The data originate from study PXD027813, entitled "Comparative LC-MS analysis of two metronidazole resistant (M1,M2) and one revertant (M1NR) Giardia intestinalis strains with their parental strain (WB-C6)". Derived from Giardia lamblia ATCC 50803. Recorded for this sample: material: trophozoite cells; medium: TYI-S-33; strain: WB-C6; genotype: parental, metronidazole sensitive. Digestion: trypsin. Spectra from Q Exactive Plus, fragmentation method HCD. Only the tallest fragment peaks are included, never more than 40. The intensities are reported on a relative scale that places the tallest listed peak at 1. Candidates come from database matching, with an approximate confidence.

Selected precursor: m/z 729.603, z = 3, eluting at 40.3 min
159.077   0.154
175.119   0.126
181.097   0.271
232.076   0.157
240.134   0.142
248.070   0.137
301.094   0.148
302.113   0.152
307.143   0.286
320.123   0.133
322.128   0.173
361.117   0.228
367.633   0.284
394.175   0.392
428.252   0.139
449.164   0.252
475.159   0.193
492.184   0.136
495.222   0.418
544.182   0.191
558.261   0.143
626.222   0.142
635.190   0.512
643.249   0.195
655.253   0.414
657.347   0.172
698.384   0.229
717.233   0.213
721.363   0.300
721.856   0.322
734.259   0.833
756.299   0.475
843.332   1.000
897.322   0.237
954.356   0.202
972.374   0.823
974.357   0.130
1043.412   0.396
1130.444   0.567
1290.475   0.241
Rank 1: C(cam)AENC(cam)VYC(cam)SAESTC(cam)TSC(cam)K (0.99)
Modifications: carbamidomethylation on C1, carbamidomethylation on C5, carbamidomethylation on C8, carbamidomethylation on C14 and carbamidomethylation on C17 | Calculated monoisotopic mass: 2185.7843 Da | Explained intensity: 68% | Organism: Giardia intestinalis | Order taken from the database: C1-A2, C17-K18
Assigned peaks:
  159.077 int SA
  232.076 b2
  248.070 int C(cam)S
  307.143 y2
  361.117 b3
  394.175 y3
  475.159 b4
  495.222 y4
  635.190 b5
  655.253 y5
  717.233 b6-NH3
  734.259 b6
  756.299 y6
  843.332 y7
  897.322 b7
  954.356 y8-H2O
  972.374 y8
  1043.412 y9
  1130.444 y10
  1290.475 y11